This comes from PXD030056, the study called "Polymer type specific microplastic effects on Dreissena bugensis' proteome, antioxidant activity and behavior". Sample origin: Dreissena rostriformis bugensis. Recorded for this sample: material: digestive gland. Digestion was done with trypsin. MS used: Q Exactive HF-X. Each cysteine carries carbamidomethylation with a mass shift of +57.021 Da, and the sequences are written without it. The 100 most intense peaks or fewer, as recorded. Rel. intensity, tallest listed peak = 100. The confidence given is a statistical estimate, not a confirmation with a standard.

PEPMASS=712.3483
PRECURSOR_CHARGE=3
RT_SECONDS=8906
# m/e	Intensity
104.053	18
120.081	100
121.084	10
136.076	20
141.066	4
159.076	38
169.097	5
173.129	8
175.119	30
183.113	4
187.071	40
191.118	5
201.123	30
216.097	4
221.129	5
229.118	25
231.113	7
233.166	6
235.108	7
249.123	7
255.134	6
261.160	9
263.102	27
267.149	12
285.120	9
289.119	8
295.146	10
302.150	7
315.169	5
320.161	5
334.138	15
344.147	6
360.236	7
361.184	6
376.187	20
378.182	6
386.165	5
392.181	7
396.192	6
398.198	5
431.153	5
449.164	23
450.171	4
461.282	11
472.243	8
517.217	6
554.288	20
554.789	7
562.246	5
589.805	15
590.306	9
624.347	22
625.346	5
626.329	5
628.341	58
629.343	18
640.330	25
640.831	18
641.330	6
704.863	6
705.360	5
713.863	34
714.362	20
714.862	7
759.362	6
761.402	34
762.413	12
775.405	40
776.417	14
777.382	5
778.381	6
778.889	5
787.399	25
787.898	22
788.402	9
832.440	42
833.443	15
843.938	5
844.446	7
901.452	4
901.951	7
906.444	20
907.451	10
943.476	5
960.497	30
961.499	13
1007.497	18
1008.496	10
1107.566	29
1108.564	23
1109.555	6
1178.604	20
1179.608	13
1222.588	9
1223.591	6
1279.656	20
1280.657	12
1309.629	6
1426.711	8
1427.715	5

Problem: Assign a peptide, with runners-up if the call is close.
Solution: DAFDLFFTAFQAHYTGKR
Posterior probability: 99%

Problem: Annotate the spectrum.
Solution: 120.081 Imm-F, 121.084 Imm-F+i, 136.076 Imm-Y, 159.076 a2, 175.119 y1, 187.071 b2, 201.123 internal DL-CO, 221.129 internal FT-CO, 229.118 internal DL, 231.113 internal FT-H2O, 233.166 internal LF-CO, 235.108 internal FD-CO, 249.123 internal FT, 261.160 internal LF, 263.102 internal FD, 302.150 internal FTA-H2O, 320.161 internal FTA, 334.138 b3, 360.236 y3, 376.187 internal FDL, 378.182 internal FFT-H2O, 396.192 internal FFT, 431.153 b4-H2O, 449.164 b4, 450.171 b4+i, 461.282 y4, 472.243 y8-NH3^2, 554.288 y9^2, 554.789 y9^2+i, 562.246 b5, 589.805 y10^2, 590.306 y10^2+i, 624.347 y5, 625.346 y5+i, 640.330 y11^2, 640.831 y11^2+i, 641.330 y11^2+2i, 704.863 y12-H2O^2, 705.360 y12-H2O^2+i, 761.402 y6, 787.399 y13^2, 787.898 y13^2+i, 788.402 y13^2+2i, 832.440 y7, 833.443 y7+i, 843.938 y14^2, 844.446 y14^2+i, 901.452 y15^2, 901.951 y15^2+i, 943.476 y8-NH3, 960.497 y8, 961.499 y8+i, 1107.566 y9, 1108.564 y9+i, 1178.604 y10, 1179.608 y10+i, 1279.656 y11, 1280.657 y11+i, 1426.711 y12, 1427.715 y12+i

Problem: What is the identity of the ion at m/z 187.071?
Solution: The peak at m/z 187.071 comes from b2, that is, the first 2 residues (DA), charge 1+.

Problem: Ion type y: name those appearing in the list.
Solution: y1, y3, y4, y5, y6, y7, y8, y9, y10, y11, y12, y13, y14 and y15.

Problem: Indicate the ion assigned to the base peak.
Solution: The ion observed at m/z 120.081 is Imm-F. It represents the immonium ion of phenylalanine.